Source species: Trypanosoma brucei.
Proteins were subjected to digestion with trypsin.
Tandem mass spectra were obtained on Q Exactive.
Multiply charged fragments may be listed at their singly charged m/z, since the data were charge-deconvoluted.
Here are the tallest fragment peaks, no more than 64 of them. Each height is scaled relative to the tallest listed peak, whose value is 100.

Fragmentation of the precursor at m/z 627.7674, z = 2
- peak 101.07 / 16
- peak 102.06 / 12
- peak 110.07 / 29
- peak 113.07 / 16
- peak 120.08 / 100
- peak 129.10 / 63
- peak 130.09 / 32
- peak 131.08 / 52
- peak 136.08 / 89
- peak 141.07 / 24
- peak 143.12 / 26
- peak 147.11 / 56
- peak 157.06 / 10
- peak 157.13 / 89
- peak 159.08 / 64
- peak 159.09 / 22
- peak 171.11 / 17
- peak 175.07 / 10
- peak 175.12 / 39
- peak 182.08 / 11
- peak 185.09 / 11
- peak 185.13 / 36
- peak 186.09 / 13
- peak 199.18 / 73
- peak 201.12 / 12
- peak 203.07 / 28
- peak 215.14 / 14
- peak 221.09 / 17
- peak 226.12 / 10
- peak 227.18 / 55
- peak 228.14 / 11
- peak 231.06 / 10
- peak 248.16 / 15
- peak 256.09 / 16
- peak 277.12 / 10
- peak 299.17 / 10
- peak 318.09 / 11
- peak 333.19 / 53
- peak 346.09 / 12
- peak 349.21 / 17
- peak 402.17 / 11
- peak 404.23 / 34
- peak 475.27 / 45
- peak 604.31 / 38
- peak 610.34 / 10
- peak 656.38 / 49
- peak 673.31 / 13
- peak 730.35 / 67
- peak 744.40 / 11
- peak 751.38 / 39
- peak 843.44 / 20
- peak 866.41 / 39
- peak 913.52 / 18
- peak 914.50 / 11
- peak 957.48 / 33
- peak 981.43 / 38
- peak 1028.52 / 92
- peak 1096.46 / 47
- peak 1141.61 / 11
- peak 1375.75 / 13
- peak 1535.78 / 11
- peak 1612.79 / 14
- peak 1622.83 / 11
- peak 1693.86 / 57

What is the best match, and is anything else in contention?
1) ASDDDFEAAWK	confident, 99%

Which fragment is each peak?
147.11 = y1, 333.19 = y2, 404.23 = y3, 475.27 = y4, 604.31 = y5, 751.38 = y6, 866.41 = y7, 981.43 = y8, 1096.46 = y9, 159.08 = b2, 129.10 = y1-H2O, 130.09 = y1-NH3, 141.07 = b2-H2O, 256.09 = b3-H2O, 131.08 = a2, 318.09 = SDD internal, 346.09 = DDD internal, 102.06 = imm. E, 120.08 = imm. F, 159.09 = imm. W

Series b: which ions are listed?
b2.

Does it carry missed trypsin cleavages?
None.

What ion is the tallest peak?
At m/z 120.08 the ion is imm. F, which denotes the immonium ion of phenylalanine.

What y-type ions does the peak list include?
y1, y2, y3, y4, y5, y6, y7, y8 and y9.